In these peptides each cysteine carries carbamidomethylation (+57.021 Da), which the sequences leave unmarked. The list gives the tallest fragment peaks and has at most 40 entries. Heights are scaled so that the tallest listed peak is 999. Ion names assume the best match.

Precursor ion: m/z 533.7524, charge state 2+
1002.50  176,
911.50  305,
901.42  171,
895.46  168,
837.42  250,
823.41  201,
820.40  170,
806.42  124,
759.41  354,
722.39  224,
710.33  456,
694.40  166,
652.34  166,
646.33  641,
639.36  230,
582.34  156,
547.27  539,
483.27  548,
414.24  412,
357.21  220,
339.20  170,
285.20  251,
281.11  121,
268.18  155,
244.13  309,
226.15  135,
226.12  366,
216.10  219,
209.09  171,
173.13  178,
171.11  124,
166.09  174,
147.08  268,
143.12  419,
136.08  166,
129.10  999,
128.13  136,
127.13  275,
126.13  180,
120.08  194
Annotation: 166.09 [y1 +F], 281.11 [y2 +D], 285.20 [b2 +KR], 639.36 [b5 +PEQ], 901.42 [b7 +M(ox)D], 268.18 [b2-NH3], 722.39 [b6-CH4SO], 837.42 [b7-CH4SO], 120.08 [immonium F]
Candidate: KRPEQM(ox)DF
Match confidence: good
Modified residues: oxidation on M6 | Explained intensity: 17% | Bonds covered: 4 of 7 | Protein: Probable dolichyl-diphosphooligosaccharide--protein glycosyltransferase subunit 3 (ZK686.3, P34669) | Location: 138-145 | Organism: Caenorhabditis elegans | Neutral mass: 1065.490 Da | Order taken from the database: K1-R2, P3-Q5

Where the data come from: Species: Caenorhabditis elegans. Recorded for this sample: strain: syp-4::ha(ie29); gfp::cosa-1(meIs8); genotype: HA-tagged SYP-4, GFP-tagged COSA-1; material: meiotic nuclei from germline; time: young adult (48 hours after L1); medium: peptone-enriched nematode growth medium with E. coli OP50; treatment: bait: anti-HA antibody (SYP-4::HA); extract: anti-HA immunoprecipitation, in-gel digestion. Proteolytic enzyme: chymotrypsin.